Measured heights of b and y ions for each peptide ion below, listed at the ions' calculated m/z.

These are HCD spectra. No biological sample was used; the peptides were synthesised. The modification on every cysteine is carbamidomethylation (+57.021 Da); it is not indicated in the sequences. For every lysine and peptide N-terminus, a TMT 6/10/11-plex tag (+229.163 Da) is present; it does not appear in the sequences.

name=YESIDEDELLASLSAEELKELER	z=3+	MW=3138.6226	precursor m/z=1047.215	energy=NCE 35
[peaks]
175.119:278 [y1]
393.234:167 [b1]
417.246:111 [y3]
508.819:167 [y6++]
522.276:278 [b2]
546.288:111 [y4]
573.340:111 [y7++]
609.308:167 [b3]
637.861:56 [y8++]
673.380:56 [y9++]
716.896:111 [y10++]
722.392:389 [b4]
773.438:111 [y11++]
816.954:167 [y12++]
837.419:500 [b5]
852.472:167 [y13++]
903.546:56 [y5]
909.015:167 [y14++]
965.557:56 [y15++]
966.462:222 [b6]
1016.630:111 [y6]
1030.078:222 [y16++]
1081.489:611 [b7]
1087.591:56 [y17++]
1145.673:111 [y7]
1152.113:167 [y18++]
1209.626:111 [y19++]
1210.531:1000 [b8]
1274.715:167 [y8]
1309.684:111 [y21++]
1323.615:556 [b9]
1345.752:222 [y9]
1362.199:56 [b20++]
1374.205:56 [y22++]
1432.785:556 [y10]
1436.699:167 [b10]
1483.263:167 [b22++]
1507.737:111 [b11]
1545.869:167 [y11]
1632.901:389 [y12]
1703.938:333 [y13]
1817.022:167 [y14]

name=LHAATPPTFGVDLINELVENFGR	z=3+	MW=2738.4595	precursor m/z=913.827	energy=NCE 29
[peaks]
232.140:70 [y2]
343.254:120 [b1]
379.209:60 [y3]
480.313:100 [b2]
493.252:130 [y4]
509.798:80 [b8++]
551.350:90 [b3]
583.332:60 [b9++]
611.843:260 [b10++]
622.294:160 [y5]
622.387:220 [b4]
661.377:130 [b11++]
718.890:940 [b12++]
721.363:300 [y6]
723.435:1000 [b5]
775.432:230 [b13++]
831.974:70 [b14++]
834.447:270 [y7]
953.517:130 [b16++]
963.489:190 [y8]
1009.023:200 [y18++]
1018.588:110 [b8]
1077.532:750 [y9]
1190.616:350 [y10]
1303.700:120 [y11]
1418.727:260 [y12]
1436.774:70 [b12]
1574.817:110 [y14]